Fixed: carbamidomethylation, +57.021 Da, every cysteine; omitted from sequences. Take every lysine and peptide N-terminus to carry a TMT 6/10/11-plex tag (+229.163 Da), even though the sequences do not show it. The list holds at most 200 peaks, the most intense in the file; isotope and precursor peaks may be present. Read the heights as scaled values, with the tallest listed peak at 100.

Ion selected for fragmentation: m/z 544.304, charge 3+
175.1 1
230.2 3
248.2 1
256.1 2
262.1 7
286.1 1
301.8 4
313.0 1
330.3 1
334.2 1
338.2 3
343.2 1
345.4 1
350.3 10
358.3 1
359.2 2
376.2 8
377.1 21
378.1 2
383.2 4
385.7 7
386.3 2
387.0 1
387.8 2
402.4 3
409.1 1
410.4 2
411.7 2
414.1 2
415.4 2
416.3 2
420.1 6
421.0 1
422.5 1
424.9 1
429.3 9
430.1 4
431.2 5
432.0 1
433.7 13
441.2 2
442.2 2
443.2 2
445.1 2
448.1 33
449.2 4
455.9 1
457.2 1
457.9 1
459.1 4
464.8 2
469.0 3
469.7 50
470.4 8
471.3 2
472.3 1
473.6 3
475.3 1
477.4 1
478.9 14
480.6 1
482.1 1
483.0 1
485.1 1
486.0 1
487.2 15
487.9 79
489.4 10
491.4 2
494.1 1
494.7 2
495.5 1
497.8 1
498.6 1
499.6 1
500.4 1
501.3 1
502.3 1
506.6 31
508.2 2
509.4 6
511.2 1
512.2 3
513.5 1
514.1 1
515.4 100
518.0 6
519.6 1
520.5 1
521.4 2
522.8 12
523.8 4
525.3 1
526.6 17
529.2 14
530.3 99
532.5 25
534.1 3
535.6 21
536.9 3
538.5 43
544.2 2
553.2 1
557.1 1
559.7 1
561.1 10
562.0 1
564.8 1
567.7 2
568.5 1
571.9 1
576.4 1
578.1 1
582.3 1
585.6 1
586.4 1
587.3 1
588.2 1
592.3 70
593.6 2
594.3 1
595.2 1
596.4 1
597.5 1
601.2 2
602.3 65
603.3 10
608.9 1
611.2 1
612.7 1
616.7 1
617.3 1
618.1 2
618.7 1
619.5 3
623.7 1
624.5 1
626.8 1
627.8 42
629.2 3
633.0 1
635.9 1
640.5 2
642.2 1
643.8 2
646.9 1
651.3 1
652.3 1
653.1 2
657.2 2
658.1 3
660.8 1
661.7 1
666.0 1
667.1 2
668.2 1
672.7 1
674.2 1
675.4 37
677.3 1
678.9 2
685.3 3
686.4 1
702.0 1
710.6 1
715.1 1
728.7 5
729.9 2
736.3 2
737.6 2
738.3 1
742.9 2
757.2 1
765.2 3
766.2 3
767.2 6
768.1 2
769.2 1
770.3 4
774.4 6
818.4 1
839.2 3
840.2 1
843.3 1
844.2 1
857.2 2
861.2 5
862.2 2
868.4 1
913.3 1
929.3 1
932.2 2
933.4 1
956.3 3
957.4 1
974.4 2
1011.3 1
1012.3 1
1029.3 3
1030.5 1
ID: TSAIPASVNLADSR
ID confidence: 99%
PTMs: only the fixed ones | Backbone bonds with an ion: 10 of 13 | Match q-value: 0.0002 | Protein: Serine/arginine repetitive matrix protein 2 (Srrm2, Q8BTI8) | Position in protein: 2199-2212 | Organism: Mus musculus
Identified fragments:
| m/z | ion |
|---|---|
| 262.1 | y2 |
| 350.3 | b5^2+ |
| 377.1 | y3 |
| 378.1 | y3 M+1 |
| 387.8 | y7^2+ |
| 429.3 | b7^2+ |
| 448.1 | y4 |
| 449.2 | y4 M+1 |
| 469.7 | b8-H2O^2+ |
| 478.9 | b8^2+ |
| 489.4 | b3 |
| 515.4 | y10^2+ |
| 526.6 | b9-H2O^2+ |
| 535.6 | b9^2+ |
| 538.5 | p-H2O^3+ |
| 561.1 | y5 |
| 562.0 | y5 M+1 |
| 592.3 | b10^2+ |
| 602.3 | b4 |
| 603.3 | b4 M+1 |
| 627.8 | b11^2+ |
| 675.4 | y6 |
| 770.3 | b6 |
| 774.4 | y7 |
| 1029.3 | y10 |
| 1030.5 | y10 M+1 |

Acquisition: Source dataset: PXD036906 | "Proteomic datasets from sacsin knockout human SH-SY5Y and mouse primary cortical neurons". Sample origin: Mus musculus. The study asks how loss of sacsin, the protein mutated in the inherited cerebellar ataxia ARSACS, causes cellular deficits. Sacsin knockout and wild type human SH-SY5Y cells and mouse primary cortical neurons were profiled by proteome, phosphoproteome, kinome and surfaceome analyses. The single run here is a TMT-multiplexed primary neuron proteome search result that combines both genotypes. Peptides were produced with trypsin as the protease. Fragmentation used: CID. Fragment masses are of low resolution, good to about 0.5 m/z.